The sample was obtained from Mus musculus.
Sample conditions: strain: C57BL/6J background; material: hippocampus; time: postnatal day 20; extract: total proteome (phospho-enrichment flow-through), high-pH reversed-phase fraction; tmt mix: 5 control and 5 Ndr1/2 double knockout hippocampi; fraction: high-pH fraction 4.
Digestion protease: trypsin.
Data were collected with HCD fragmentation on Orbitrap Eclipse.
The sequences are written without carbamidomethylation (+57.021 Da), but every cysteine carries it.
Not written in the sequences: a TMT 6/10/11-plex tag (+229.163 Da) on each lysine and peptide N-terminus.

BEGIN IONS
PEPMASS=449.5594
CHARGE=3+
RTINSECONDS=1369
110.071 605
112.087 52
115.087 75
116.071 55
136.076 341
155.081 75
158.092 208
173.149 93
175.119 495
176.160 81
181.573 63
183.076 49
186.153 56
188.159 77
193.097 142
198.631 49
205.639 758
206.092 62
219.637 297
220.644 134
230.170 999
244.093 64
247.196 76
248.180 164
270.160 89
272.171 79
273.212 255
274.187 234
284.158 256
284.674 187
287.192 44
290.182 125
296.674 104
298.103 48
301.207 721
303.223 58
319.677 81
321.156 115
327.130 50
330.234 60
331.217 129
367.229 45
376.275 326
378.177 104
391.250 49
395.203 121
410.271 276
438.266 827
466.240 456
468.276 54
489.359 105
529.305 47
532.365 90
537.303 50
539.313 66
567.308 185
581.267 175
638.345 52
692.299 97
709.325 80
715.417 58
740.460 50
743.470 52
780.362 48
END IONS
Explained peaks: 175.119 -> y1 +R, 395.203 -> y3 +GY, 466.240 -> y4 +A, 581.267 -> y5 +D, 709.325 -> y6 +Q, 780.362 -> y7 +A, 301.207 -> b1 +A, 438.266 -> b2 +H, 219.637 -> b2++, 567.308 -> b3 +E, 284.158 -> b3++, 638.345 -> b4 +A, 319.677 -> b4++, 158.092 -> y1-NH3, 321.156 -> y2-NH3, 378.177 -> y3-NH3, 692.299 -> y6-NH3, 273.212 -> a1, 410.271 -> a2, 539.313 -> a3, 244.093 -> internal-QD, 110.071 -> H immonium, 112.087 -> R-NH3 immonium, 136.076 -> Y immonium, 230.170 -> whole tag
Call: AHEAQDAGYR
Confidence in the match: high, 99%
Could also be: none
Calculated mass: 1345.6578 Da | Error: -1.0 ppm | Explained intensity: 63% | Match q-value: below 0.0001 | Residues whose order the peaks leave open: G8-Y9